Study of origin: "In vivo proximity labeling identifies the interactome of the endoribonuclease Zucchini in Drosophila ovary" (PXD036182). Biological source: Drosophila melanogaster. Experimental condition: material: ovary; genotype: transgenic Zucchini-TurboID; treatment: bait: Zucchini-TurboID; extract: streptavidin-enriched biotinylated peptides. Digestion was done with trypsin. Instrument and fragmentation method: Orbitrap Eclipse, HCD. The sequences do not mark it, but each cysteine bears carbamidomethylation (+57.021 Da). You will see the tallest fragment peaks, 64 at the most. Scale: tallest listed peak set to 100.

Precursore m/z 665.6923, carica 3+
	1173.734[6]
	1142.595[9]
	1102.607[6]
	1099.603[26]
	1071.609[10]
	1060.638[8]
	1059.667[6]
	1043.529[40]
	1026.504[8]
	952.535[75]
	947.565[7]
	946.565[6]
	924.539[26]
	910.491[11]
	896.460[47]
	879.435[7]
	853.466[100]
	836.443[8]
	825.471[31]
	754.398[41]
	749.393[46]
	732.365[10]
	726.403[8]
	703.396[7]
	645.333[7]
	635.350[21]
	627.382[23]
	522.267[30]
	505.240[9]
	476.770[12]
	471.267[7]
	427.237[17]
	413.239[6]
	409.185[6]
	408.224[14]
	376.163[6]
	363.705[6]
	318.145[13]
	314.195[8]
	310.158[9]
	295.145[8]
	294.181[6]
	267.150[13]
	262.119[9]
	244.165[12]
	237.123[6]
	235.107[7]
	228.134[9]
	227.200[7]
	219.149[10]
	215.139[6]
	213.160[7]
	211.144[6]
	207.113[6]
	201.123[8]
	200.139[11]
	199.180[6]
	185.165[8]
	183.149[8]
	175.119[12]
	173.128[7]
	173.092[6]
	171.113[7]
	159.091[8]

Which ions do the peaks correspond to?
294.181 y2 | 408.224 y3 | 522.267 y4 | 635.350 y5 | 749.393 y6 | 896.460 y7 | 1043.529 y8 | 1142.595 y9 | 471.267 b4 | 754.398 b6 | 853.466 b7 | 427.237 b7++ | 952.535 b8 | 476.770 b8++ | 1099.603 b9 | 505.240 y4-NH3 | 732.365 y6-NH3 | 879.435 y7-NH3 | 1026.504 y8-NH3 | 836.443 b7-NH3 | 726.403 a6 | 825.471 a7 | 924.539 a8 | 1071.609 a9 | 173.128 int. SL-CO | 200.139 int. NI-CO | 201.123 int. SL | 228.134 int. NI | 262.119 int. FN | 267.150 int. FF-CO | 295.145 int. FF | 376.163 int. NNF | 409.185 int. FFN | 159.091 imm(W)

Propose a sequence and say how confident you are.
1. NSLRPWVVFFNINNFK	near certain

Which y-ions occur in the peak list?
y2, y3, y4, y5, y6, y7, y8 and y9.